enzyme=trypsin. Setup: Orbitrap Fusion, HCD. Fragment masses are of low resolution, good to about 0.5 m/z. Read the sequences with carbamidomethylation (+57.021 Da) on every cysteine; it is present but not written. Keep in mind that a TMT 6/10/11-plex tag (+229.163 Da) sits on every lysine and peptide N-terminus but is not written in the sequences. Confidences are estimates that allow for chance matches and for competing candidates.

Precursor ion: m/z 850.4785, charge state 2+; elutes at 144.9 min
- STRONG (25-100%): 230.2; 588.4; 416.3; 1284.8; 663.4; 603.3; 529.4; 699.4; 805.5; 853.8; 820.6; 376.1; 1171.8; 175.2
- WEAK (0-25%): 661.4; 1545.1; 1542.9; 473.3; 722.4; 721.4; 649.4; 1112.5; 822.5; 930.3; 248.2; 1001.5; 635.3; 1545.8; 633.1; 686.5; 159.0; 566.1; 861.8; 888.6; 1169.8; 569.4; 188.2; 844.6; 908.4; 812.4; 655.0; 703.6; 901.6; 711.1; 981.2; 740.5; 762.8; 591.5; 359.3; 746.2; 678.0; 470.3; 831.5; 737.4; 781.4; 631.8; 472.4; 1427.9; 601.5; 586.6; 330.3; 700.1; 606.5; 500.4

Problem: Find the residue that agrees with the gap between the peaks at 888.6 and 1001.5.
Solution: Gap of 112.9 observed, consistent with residue mass 113.1 for leucine or isoleucine (L/I).

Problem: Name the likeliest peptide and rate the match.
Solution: WLGLLNADGWIGR
Confidence: 0.99

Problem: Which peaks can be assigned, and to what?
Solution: imm. W = 159.0, y_1 = 175.2, b_1 = 416.3, b_2 = 529.4, y_11++ or b_3 = 586.6, y_5 = 588.4, b_4 = 699.4, y_8 = 888.6, y_9 = 1001.5, b_9 = 1169.8, y_11 = 1171.8, y_12 = 1284.8